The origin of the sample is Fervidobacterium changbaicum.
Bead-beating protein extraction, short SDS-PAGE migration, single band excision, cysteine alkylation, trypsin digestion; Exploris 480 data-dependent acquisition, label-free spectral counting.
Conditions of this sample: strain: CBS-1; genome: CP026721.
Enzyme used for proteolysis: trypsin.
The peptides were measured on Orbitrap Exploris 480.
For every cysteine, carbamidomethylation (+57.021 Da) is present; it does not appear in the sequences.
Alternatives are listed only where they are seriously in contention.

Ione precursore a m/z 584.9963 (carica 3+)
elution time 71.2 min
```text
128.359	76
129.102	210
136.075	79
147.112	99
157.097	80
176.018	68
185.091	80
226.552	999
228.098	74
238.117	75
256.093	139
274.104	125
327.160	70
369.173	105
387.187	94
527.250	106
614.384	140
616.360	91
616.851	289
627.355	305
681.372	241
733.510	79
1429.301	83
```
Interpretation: DGTLIPSAAAEIPKIEK, probability 0.90
Modifications: none
Monoisotopic mass: 1751.9669 Da
Matched intensity: 33%
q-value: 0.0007
Species: Fervidobacterium changbaicum
Peak annotations:
* 129.10 = y1-H2O
* 147.11 = y1
* 256.09 = b3-H2O
* 274.10 = b3
* 369.17 = b4-H2O
* 387.19 = b4
* 614.38 = y5
* 627.36 = y12(2+)